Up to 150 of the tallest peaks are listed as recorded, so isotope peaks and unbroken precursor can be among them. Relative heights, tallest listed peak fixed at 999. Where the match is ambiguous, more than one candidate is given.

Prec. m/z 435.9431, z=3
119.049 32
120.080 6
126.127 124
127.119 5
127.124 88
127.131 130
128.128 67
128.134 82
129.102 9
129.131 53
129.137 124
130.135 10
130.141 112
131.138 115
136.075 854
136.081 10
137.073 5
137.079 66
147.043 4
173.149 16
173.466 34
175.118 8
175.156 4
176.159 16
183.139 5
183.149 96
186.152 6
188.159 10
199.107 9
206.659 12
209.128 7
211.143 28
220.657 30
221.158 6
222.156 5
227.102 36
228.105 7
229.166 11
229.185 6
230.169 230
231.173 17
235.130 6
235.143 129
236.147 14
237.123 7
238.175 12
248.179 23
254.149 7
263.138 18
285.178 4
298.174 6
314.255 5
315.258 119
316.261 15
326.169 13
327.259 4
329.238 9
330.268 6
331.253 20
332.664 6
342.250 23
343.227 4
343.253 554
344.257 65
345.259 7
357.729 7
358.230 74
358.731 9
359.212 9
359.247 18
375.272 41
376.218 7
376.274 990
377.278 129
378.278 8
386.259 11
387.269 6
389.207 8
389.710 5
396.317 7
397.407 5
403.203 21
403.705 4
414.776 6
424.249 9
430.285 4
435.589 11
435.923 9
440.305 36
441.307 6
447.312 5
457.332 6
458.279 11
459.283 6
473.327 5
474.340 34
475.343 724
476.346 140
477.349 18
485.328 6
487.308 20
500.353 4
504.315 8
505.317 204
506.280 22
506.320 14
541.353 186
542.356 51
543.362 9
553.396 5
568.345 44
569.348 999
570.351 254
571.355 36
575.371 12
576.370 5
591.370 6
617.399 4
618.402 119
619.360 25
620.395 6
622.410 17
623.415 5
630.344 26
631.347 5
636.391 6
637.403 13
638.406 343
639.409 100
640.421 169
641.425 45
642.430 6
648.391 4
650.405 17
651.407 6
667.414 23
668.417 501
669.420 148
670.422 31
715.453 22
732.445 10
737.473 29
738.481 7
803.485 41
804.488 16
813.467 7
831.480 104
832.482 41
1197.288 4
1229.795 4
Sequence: (tmt)-LPEVYVK(tmt)
Estimated probability: 99%
Modified residues: a TMT 6/10/11-plex tag on the N-terminus and a TMT 6/10/11-plex tag on K7 | Elemental formula: C57[13C]8H106N10[15N]2O15 | Monoisotopic mass: 1304.8110 Da | Explained intensity: 85% | Cleavages seen: 6 of 6 | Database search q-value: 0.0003 | Neutral mass: 1304.807 Da
Peak assignments: 126.127 [reporter], 127.119 [reporter], 127.124 [reporter], 127.131 [reporter], 128.128 [reporter], 128.134 [reporter], 129.131 [reporter], 129.137 [reporter], 130.135 [reporter], 130.141 [reporter], 131.138 [reporter], 136.075 [immonium Y], 137.079 [immonium Y 13C], 199.107 [int PE-CO], 227.102 [int PE], 228.105 [int PE 13C], 230.169 [tag ion], 231.173 [tag ion 13C], 235.143 [int VY-CO], 236.147 [int VY-CO 13C], 238.175 [y2 2+], 263.138 [int VY], 315.258 [a1], 316.261 [a1 13C], 326.169 [int PEV], 343.253 [b1], 344.257 [b1 13C], 345.259 [b1 13C2], 359.247 [y1-NH3], 376.274 [y1], 377.278 [y1 13C], 378.278 [y1 13C2], 440.305 [b2], 441.307 [b2 13C], 457.332 [y2-H2O], 475.343 [y2], 476.346 [y2 13C], 477.349 [y2 13C2], 541.353 [a3], 542.356 [a3 13C], 543.362 [a3 13C2], 569.348 [b3], 570.351 [b3 13C], 571.355 [b3 13C2], 620.395 [y3-H2O], 638.406 [y3], 639.409 [y3 13C], 640.421 [a4], 641.425 [a4 13C], 642.430 [a4 13C2], 650.405 [b4-H2O], 651.407 [b4-H2O 13C], 668.417 [b4], 669.420 [b4 13C], 670.422 [b4 13C2], 737.473 [y4], 738.481 [y4 13C], 803.485 [a5], 804.488 [a5 13C], 813.467 [b5-H2O], 831.480 [b5], 832.482 [b5 13C]

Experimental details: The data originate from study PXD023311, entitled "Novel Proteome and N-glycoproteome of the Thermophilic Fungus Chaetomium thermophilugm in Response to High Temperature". The sample was obtained from Thermochaetoides thermophila. The proteins had been digested by trypsin. Instrument: Q Exactive Plus; fragmentation: HCD.